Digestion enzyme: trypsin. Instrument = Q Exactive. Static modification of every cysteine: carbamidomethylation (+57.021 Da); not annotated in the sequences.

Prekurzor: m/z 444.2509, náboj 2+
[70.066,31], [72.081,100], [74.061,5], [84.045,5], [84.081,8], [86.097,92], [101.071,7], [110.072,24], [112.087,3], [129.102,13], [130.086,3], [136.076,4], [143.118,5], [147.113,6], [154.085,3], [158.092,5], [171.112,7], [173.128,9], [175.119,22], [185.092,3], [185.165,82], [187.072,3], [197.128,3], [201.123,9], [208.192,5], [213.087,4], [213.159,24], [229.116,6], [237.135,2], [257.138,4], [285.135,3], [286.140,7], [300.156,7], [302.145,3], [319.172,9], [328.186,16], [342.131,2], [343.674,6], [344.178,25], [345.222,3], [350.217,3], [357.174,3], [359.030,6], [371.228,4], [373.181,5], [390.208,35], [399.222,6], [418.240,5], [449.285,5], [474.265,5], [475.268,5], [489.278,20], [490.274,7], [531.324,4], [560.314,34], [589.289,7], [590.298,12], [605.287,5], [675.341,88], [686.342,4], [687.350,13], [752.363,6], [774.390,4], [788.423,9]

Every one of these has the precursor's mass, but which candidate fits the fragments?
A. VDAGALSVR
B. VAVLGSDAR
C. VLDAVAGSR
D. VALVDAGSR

Candidate C. Ion types: b and y; matched: 3 for A, 3 for B, 10 for C and 5 for D.

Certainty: 99%
What each peak is: y1 at 175.119, y3 at 319.172, y4 at 390.208, y5 at 489.278, y6 at 560.314, y7 at 675.341, y8 at 788.423, b2 at 213.159, b3 at 328.186, b4 at 399.222, y1-17 at 158.092, y3-17 at 302.145, y4-17 at 373.181, a2 at 185.165, a4 at 371.228, AV-28 internal at 143.118, AV internal at 171.112, DA internal at 187.072, LD internal at 229.116, DAV internal at 286.140, LDA internal at 300.156, DAVA internal at 357.174, imm(V) at 72.081, imm(L/I) at 86.097, imm(R-17) at 112.087
Probably co-isolated: LSPDEVAR, 2+, precursor 443.74. Ions: b2 at 201.123, y3 at 345.222, y4 at 474.265, y5 at 589.289, y6 at 686.342